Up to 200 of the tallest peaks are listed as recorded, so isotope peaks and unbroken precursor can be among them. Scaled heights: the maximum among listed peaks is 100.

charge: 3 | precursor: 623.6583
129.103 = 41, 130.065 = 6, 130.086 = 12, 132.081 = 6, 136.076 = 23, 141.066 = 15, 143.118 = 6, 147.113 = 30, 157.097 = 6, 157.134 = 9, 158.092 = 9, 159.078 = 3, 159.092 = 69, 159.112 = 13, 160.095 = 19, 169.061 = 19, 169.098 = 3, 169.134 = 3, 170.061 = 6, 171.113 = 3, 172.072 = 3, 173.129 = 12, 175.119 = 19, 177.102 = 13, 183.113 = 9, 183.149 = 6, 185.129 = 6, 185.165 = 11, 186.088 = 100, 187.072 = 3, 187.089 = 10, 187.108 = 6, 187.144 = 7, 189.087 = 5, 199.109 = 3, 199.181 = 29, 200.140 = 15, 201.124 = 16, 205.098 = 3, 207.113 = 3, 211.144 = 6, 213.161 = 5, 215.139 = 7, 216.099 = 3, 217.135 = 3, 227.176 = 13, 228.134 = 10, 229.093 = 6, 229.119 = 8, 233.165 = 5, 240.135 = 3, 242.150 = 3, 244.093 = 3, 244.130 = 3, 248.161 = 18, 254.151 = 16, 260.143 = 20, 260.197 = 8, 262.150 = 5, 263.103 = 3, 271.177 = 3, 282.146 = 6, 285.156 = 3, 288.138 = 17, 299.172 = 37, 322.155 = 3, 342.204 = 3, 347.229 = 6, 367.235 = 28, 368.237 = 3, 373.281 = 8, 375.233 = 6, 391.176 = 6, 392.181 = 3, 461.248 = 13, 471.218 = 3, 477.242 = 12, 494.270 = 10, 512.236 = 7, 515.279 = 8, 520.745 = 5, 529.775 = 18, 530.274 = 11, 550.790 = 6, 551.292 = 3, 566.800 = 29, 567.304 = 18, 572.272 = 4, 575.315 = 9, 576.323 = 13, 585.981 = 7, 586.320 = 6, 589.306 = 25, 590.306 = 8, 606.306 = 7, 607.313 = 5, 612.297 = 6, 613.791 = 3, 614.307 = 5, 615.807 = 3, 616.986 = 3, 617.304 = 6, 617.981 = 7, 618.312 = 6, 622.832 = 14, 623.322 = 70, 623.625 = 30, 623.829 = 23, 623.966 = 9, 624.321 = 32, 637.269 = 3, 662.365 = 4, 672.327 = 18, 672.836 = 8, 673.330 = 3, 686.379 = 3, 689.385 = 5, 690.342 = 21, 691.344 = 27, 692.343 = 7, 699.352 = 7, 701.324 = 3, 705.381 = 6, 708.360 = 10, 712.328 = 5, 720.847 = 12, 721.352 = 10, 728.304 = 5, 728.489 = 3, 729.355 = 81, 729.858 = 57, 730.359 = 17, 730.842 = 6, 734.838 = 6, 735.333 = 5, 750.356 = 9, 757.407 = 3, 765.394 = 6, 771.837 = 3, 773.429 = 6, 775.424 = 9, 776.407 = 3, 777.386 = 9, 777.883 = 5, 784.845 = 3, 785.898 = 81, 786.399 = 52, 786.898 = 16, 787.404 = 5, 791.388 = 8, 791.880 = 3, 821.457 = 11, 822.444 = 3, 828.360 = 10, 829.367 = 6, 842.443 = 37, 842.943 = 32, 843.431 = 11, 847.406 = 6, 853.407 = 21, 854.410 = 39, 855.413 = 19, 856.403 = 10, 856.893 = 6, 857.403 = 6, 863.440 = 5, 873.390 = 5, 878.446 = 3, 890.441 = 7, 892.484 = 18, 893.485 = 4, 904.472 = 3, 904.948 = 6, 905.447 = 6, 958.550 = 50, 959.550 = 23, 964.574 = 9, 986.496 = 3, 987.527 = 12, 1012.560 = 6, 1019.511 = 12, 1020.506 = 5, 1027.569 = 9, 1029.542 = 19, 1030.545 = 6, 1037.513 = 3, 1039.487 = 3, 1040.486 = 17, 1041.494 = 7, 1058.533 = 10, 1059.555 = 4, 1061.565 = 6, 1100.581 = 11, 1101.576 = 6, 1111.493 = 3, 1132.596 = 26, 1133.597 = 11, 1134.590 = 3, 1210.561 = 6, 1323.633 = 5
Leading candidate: ANLLNNEAHAITMQ(deam)VTK
Reliability: firm, 99%
Chemical formula: C79H133N23O27S; Monoisotopic mass: 1867.9462 Da; Error: +3.7 ppm; Bonds covered: 10 of 16; Organism: Homo sapiens; Measured neutral mass: 1867.953 Da
Peaks accounted for: b2 186.09 | y13^2+ 729.36 | y14^2+ 785.90 | y13^2+ iso1 729.86 | y14^2+ iso1 786.40 | y1-H2O 129.10 | b3 299.17 | y15^2+ 842.44 | y15^2+ iso1 842.94 | y1 147.11 | internal-LL-CO 199.18 | y5-H2O 589.31 | b16-NH3^2+ 853.41 | b2-NH3 169.06 | y9 1029.54 | y8 892.48 | y2 248.16 | y13^2+ iso2 730.36 | internal-VT 201.12 | y14^2+ iso2 786.90 | internal-NL-CO 200.14 | internal-LL 227.18 | y13-NH3^2+ 720.85 | y1-NH3 130.09 | internal-VT-CO 173.13 | y10 1100.58 | internal-NL 228.13 | y13-NH3^2+ iso1 721.35 | b2 iso1 187.09 | y6 708.36 | internal-AI-CO 157.13 | a2 158.09 | internal-VT-H2O 183.11 | y14-NH3^2+ 777.39 | y9^2+ 515.28 | y5-H2O iso1 590.31 | internal-Q(deam)V 229.12 | parent-NH3^3+ 617.98 | y11-H2O^2+ 606.31 | internal-IT 215.14 | internal-IT-CO 187.14 | y10 iso1 1101.58 | y9 iso1 1030.55 | internal-NN 229.09 | y10^2+ 550.79 | b3-NH3 282.15 | parent-NH3^3+ iso1 618.31 | y3 347.23 | internal-AI 185.13 | y14^2+ iso3 787.40 | y14-NH3^2+ iso1 777.88 | y8 iso1 893.49 | internal-LNNE 471.22 | y10^2+ iso1 551.29 | a3 271.18 | internal-NE 244.09 | internal-NE-CO 216.10

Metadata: Source organism: Homo sapiens. Conditions of this sample: material: glioblastoma cell line cells. Fragment ions were generated by HCD.